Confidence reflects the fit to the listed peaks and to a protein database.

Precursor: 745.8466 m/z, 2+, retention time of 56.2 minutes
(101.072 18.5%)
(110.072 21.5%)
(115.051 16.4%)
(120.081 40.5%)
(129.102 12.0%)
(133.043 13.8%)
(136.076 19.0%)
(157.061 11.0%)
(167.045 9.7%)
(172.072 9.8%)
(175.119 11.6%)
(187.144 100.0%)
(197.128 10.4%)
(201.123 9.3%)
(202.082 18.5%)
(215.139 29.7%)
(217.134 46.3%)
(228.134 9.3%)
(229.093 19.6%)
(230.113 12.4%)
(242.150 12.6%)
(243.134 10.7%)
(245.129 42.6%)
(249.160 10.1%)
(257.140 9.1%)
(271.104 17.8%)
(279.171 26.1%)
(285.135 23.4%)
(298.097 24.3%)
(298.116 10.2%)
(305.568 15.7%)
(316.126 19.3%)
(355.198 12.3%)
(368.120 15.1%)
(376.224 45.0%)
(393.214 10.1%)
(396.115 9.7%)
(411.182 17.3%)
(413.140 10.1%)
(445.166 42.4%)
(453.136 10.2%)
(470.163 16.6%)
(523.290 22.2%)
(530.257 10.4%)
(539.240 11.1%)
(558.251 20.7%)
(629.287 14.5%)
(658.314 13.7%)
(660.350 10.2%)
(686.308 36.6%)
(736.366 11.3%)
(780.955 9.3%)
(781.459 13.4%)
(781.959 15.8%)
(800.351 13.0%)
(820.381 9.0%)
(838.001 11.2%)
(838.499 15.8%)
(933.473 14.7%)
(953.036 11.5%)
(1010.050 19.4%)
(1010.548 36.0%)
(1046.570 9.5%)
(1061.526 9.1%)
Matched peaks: y2 at 279.171 | y3 at 376.224 | y4 at 523.290 | y5 at 660.350 | y6 at 820.381 | y7 at 933.473 | y9 at 1061.526 | b2 at 115.051 | b3 at 229.093 | b4 at 316.126 | b4-H2O at 298.116 | b5-NH3 at 413.140 | b6-NH3 at 470.163 | GAL internal at 242.150 | LC[+57.0215]H internal at 411.182 | C[+57.0215]HF internal at 445.166 | LC[+57.0215]HF internal at 558.251 | Imm-H at 110.072 | Imm-F at 120.081 | Imm-C(cam) at 133.043
Candidate peptides: {"GGNSNGALC[+57.0215]HFPFL": 0.99}
Modified residues: carbamidomethylation on C9
Chemical formula: C66H95N19O19S
Mass error: +0.9 ppm
Bond coverage: 10 of 13
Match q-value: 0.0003
Specificity: one end was not made by the enzyme
Order not fixed by the main ion series: G6-A7, F13-L14

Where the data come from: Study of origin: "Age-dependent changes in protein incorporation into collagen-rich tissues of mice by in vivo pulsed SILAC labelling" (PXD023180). Species of origin: Mus musculus. Sample conditions: treatment: pulsed SILAC heavy lysine diet. The digestion used trypsin. Dissociation method: HCD.